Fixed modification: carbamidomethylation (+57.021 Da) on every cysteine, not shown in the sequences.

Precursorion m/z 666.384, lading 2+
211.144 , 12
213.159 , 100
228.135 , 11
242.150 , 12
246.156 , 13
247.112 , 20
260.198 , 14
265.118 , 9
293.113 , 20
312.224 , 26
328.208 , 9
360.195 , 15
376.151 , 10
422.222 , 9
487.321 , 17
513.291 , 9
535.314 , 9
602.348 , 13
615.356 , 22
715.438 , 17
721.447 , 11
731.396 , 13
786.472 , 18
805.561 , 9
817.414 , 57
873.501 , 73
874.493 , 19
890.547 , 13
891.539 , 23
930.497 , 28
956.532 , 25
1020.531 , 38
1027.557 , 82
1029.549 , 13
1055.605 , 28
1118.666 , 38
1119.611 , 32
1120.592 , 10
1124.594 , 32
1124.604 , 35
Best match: VIVM[Oxidation]SAIDNLLK [0.99]
Modifications: oxidation on M4
Chemical formula: C59H106N14O18S
Theoretical neutral mass: 1330.7530 Da
Share of listed intensity explained: 43%
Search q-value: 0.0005
Precursor neutral mass: 1330.753 Da
Order not fixed by the main ion series: V1-I2, N9-L10, L11-K12
Peak assignments:
260.198: y2+
487.321: y4+
602.348: y5+
715.438: y6+
786.472: y7+
873.501: y8+
1020.531: y9+
1119.611: y10+
213.159: b2+
312.224: b3+
956.532: y9-CH4SO+
1055.605: y10-CH4SO+
360.195: int IVM[Oxidation]

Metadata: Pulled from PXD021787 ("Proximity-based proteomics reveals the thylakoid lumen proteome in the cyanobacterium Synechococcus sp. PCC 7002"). The study covers Synechococcus sp. and Picosynechococcus sp. PCC 7002. Experimental condition: strain: PCC 7002; material: cells; medium: A+ medium, 37 °C, continuous light; treatment: biotin-phenol 2.5 mM 30 min then H2O2 10 mM 1 min (APEX2 labelling); extract: streptavidin enrichment of biotinylated proteins, on-bead trypsin digest. Cleavage enzyme: trypsin. Recorded on Q Exactive HF-X. Fragment peaks have been charge-reduced to 1+ wherever their charge could be determined.